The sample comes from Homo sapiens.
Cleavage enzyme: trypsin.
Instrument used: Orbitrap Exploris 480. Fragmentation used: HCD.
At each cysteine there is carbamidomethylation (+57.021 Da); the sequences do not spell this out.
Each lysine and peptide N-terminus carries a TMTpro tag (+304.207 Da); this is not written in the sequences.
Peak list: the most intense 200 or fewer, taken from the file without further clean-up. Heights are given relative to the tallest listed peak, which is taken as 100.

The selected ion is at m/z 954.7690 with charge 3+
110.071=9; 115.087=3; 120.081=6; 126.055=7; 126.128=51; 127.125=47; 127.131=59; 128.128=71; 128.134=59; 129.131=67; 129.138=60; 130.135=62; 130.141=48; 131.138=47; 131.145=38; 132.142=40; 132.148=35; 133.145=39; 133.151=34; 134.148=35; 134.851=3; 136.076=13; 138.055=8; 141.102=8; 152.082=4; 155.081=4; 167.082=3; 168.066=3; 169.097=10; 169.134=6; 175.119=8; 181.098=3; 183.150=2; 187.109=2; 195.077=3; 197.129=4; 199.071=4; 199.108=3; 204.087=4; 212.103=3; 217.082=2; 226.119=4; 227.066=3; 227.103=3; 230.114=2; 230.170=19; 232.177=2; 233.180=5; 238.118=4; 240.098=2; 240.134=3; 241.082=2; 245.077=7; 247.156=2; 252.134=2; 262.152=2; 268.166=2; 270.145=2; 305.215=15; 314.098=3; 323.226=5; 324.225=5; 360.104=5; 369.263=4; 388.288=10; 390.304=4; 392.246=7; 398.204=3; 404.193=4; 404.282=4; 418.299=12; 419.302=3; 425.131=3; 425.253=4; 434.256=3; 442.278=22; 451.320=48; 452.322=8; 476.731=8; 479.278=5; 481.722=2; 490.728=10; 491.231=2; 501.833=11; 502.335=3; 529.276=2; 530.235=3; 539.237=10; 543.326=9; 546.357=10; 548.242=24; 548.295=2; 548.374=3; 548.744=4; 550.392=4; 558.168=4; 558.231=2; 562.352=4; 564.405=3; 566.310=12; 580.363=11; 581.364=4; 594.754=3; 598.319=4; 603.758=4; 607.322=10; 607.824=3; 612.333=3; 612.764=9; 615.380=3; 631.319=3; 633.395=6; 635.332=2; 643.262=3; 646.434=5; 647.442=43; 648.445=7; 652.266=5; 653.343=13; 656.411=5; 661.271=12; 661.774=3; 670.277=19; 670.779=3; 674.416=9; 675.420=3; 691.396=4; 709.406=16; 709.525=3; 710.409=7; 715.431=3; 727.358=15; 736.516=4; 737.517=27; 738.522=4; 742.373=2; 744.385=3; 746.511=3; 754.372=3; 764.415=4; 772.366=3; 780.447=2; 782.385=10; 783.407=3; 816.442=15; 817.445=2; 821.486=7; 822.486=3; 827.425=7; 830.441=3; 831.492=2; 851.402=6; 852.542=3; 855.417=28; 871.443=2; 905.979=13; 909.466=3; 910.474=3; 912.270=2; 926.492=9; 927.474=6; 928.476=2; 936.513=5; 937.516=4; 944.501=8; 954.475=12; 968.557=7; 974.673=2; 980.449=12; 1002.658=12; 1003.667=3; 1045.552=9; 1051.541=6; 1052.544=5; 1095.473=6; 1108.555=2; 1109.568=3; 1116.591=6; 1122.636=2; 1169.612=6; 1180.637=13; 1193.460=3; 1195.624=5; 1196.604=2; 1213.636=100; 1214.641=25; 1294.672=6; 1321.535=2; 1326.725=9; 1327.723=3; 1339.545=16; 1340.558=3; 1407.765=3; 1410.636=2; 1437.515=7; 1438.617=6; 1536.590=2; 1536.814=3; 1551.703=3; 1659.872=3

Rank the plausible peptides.
* SSSSES[Phospho]EDEDVIPATQCLTPGIR, high, 99%

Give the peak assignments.
126.128 [reporter ion], 127.125 [reporter ion], 127.131 [reporter ion], 128.128 [reporter ion], 128.134 [reporter ion], 129.131 [reporter ion], 129.138 [reporter ion], 130.135 [reporter ion], 130.141 [reporter ion], 131.138 [reporter ion], 131.145 [reporter ion], 132.142 [reporter ion], 132.148 [reporter ion], 133.145 [reporter ion], 133.151 [reporter ion], 134.148 [reporter ion], 175.119 [y1], 252.134 [internal-PAT-H2O], 268.166 [internal-PGI], 270.145 [internal-PAT], 305.215 [intact tag], 360.104 [internal-DED], 392.246 [b1], 398.204 [internal-PATQ], 425.253 [y4-NH3], 442.278 [y4], 479.278 [b2], 543.326 [y5], 548.295 [b3-H2O], 558.231 [internal-PATQC], 566.310 [b3], 598.319 [y11-H2O(2+)], 607.322 [y11(2+)], 607.824 [y11(2+) iso1], 635.332 [b4-H2O], 653.343 [b4], 656.411 [y6], 782.385 [b5], 816.442 [y7], 817.445 [y7 iso1], 851.402 [b6-H3PO4], 926.492 [y8-H2O], 927.474 [y8-NH3], 928.476 [y8-NH3 iso1], 944.501 [y8], 980.449 [b7-H3PO4], 1045.552 [y9], 1095.473 [b8-H3PO4], 1116.591 [y10], 1193.460 [b8], 1195.624 [y11-H2O], 1196.604 [y11-NH3], 1213.636 [y11], 1214.641 [y11 iso1], 1326.725 [y12], 1327.723 [y12 iso1], 1339.545 [b10-H3PO4], 1340.558 [b10-H3PO4 iso1], 1437.515 [b10], 1438.617 [b11-H3PO4], 1536.590 [b11], 1551.703 [b12-H3PO4]

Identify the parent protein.
Treacle protein (TCOF1, Q13428), residues 996 to 1018.

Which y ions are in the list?
y1, y4, y5, y6, y7, y8, y9, y10, y11 and y12.